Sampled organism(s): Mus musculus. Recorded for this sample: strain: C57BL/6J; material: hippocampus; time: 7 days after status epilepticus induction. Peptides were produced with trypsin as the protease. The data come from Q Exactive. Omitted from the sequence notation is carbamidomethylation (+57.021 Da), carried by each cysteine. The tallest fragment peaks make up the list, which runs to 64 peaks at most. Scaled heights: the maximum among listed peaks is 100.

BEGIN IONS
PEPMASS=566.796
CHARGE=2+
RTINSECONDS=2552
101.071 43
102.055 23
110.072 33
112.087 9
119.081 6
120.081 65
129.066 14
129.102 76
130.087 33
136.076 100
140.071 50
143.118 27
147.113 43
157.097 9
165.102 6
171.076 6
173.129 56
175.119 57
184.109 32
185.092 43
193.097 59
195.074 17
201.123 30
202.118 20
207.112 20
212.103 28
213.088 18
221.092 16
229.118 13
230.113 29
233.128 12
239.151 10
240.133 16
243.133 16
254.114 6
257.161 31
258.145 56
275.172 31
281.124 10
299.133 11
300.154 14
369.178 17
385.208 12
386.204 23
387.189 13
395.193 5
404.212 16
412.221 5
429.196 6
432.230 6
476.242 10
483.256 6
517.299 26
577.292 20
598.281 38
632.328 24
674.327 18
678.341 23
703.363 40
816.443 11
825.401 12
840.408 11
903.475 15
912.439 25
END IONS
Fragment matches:
mz,ion
147.113,y1 +K
275.172,y2 +Q
404.212,y3 +E
517.299,y4 +L
632.328,y5 +D
703.363,y6 +A
816.443,y7 +L
903.475,y8 +S
230.113,b2 +QT
129.102,y1-H2O
130.087,y1-NH3
257.161,y2-H2O
258.145,y2-NH3
386.204,y3-H2O
387.189,y3-NH3
212.103,b2-H2O
213.088,b2-NH3
299.133,b3-H2O
412.221,b4-H2O
483.256,b5-H2O
598.281,b6-H2O
840.408,b8-H2O
101.071,a1
202.118,a2
300.154,internal LAD
429.196,internal ADLE
102.055,E immonium
Peptide candidates:
1) QTSLADLEQK (confidence 99%)
PTMs: none; Chemical formula: C47H81N13O19; Bonds covered: 8 of 9; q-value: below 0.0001